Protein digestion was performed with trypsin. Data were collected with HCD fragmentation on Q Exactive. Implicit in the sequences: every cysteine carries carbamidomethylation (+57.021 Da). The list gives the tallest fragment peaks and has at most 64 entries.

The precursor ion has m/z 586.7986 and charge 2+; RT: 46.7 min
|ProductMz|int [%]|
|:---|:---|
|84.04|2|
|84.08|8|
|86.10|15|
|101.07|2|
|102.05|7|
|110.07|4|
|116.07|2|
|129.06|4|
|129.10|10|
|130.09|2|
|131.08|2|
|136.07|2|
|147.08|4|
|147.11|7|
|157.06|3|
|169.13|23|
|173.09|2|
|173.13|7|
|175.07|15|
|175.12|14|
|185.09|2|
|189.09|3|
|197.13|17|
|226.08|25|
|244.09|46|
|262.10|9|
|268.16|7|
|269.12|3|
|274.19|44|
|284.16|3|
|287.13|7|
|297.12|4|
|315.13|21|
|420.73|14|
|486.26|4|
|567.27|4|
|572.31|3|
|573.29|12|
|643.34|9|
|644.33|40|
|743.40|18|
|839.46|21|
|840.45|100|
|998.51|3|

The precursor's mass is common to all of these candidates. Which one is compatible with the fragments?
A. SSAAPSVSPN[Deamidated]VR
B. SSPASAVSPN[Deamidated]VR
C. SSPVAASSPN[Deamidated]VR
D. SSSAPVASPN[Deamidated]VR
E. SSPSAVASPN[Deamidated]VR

Result: D, SSSAPVASPN[Deamidated]VR. Ion types: b and y; matched: 6 for A, 7 for B, 6 for C, 11 for D and 8 for E.

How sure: confident, 99%
Assignments:
  147.08 a2
  157.06 b2-H2O
  169.13 int. PV-CO
  175.07 b2
  175.12 y1
  197.13 int. PV
  244.09 b3-H2O
  262.10 b3
  268.16 int. APV
  274.19 y2
  315.13 b4-H2O
  420.73 y8++
  486.26 y4
  567.27 int. PVASPN[Deamidated]
  573.29 y5
  644.33 y6
  743.40 y7
  840.45 y8
  998.51 y10